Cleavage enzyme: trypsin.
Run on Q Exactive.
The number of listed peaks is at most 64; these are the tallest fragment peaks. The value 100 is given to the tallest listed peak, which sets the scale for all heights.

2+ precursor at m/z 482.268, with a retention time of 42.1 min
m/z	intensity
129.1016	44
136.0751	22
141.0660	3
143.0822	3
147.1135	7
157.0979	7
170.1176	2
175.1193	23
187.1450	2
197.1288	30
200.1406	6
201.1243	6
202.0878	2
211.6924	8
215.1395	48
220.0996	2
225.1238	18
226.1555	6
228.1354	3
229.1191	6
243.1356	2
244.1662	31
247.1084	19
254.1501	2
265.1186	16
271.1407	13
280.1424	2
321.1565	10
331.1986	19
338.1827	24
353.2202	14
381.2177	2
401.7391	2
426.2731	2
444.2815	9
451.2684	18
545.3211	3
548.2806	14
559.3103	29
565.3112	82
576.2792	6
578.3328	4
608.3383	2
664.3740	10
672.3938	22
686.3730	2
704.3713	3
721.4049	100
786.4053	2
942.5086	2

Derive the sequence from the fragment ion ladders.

The neutral mass is 962.521 Da for the 2+ precursor at m/z 482.268.

For the y series, read from the C-terminus and start from water plus a proton (19.018):
y1 175.1193: +156.1015 = R
y2 338.1827: +163.0634 = Y
y3 451.2684: +113.0857 = L/I
y4 565.3112: +114.0428 = N
y5 664.3740: +99.0628 = V
y6 721.4049: +57.0309 = G
Gap from the last y ion to MH+: 242.12 = maybe E + L/I, or K + N; order not shown

Result: <gap 242.12>GVNLYR, incomplete where a mass is shown. L is written for L/I.

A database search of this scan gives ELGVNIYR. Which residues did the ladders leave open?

The gap of 242.12 is EL, calculated 242.127.
The whole peptide comes to 962.519 Da, against 962.521 measured.

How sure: firm
Peak assignments: 721.4049 y6, 565.3112 y4, 215.1395 a2, 129.1016 int GV-28, 338.1827 y2, 175.1193 y1, 136.0751 imm Y, 225.1238 b2-18, 451.2684 y3, 548.2806 y4-17, 271.1407 int GVN, 664.3740 y5, 321.1565 y2-17, 157.0979 int GV, 200.1406 int NI-28, 704.3713 y6-17, 228.1354 int NI, 243.1356 b2, 608.3383 b6-18, 381.2177 b4-18
Looks chimeric with: EYLDLSPK [z=2] - 147.1135 y1, 244.1662 y2, 331.1986 y3, 444.2815 y4, 559.3103 y5, 672.3938 y6